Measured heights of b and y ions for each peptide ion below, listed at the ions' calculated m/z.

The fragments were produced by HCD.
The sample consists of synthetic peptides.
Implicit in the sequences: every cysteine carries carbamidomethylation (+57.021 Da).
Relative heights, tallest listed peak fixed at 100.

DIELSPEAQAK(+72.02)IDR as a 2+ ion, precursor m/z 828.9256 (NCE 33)
1428.7329/3% y12
1299.6903/11% y11
1186.6062/48% y10
1099.5742/100% y9
1002.5214/8% y8
873.4789/20% y7
802.4418/9% y6
674.3832/9% y5
603.3461/5% y4
593.8068/2% y10(2+)
558.2770/5% b5
550.2908/16% y9(2+)
471.2449/10% b4
403.2299/6% y3
358.1609/45% b3
290.1459/5% y2
229.1183/39% b2
175.1190/16% y1

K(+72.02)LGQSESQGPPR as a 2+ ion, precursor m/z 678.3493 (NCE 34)
1155.5753/13% y11
1042.4912/100% y10
985.4697/9% y9
857.4112/34% y8
770.3792/8% y7
641.3365/13% y6
586.3195/11% b5
554.3045/18% y5
426.2459/14% y4
371.2289/10% b3
369.2245/5% y3
314.2074/10% b2
272.1717/4% y2
175.1190/49% y1

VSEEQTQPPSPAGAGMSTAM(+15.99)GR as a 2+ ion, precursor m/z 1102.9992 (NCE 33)
1403.6406/100% y15
1306.5879/19% y14
1122.5031/88% y12
954.4131/9% y10
802.3577/11% b7
702.3239/73% y15(2+)
674.2991/8% b6
638.2927/9% y6
573.2515/9% b5
445.1929/9% b4
175.1190/14% y1

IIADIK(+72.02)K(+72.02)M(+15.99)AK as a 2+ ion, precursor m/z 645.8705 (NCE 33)
1177.6497/9% y9
1064.5657/100% y8
993.5285/24% y7
878.5016/17% y6
765.4175/38% y5
589.3285/4% y9(2+)
565.3014/25% y4
532.7864/3% y8(2+)
439.7544/4% y6(2+)
413.2395/10% b4
365.1853/17% y3
298.2125/7% b3
227.1754/50% b2
218.1499/8% y2
147.1128/15% y1

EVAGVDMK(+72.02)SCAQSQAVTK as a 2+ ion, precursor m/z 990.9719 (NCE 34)
702.3127/19% b7
456.2453/14% b5
300.1554/100% b3
229.1183/65% b2
147.1128/15% y1

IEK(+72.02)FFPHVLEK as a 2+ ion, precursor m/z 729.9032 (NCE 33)
1345.7151/8% y10
1216.6725/34% y9
1183.6510/4% b9
1070.5669/17% b8
1016.5564/56% y8
971.4985/8% b7
869.4880/41% y7
834.4396/2% b6
737.3868/3% b5
722.4196/100% y6
673.3611/2% y10(2+)
625.3668/22% y5
608.8398/12% y9(2+)
590.3184/5% b4
535.7871/2% b8(2+)
488.3079/12% y4
443.2500/47% b3
435.2476/3% y7(2+)
389.2395/21% y3
276.1554/9% y2
243.1339/24% b2
147.1128/18% y1

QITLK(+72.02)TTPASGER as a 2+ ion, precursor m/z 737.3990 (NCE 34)
1345.7322/1% y12
1232.6481/80% y11
1131.6005/30% y10
1018.5164/65% y9
818.4003/100% y8
717.3526/38% y7
656.3978/2% b5
616.3049/57% y6
519.2521/7% y5
509.7618/4% y9(2+)
456.2816/5% b4
448.2150/5% y4
361.1830/3% y3
343.1976/11% b3
242.1499/21% b2
175.1190/14% y1

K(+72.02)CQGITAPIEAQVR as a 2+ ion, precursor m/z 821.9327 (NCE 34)
1282.7114/13% y12
1154.6528/22% y11
984.5472/44% y9
883.4996/13% y8
812.4625/52% y7
546.2341/13% b4
473.2831/13% y4
175.1190/100% y1

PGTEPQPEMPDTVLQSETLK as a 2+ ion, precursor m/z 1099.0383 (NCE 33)
1812.9048/25% y16
1587.7935/100% y14
1230.6576/93% y11
1018.5779/25% y9
967.4189/19% b9
836.3785/22% b8
818.4618/36% y7
705.3777/35% y6
610.2831/34% b6
577.3192/37% y5
385.1718/98% b4
361.2445/18% y3
256.1292/41% b3
155.0815/60% b2
147.1128/44% y1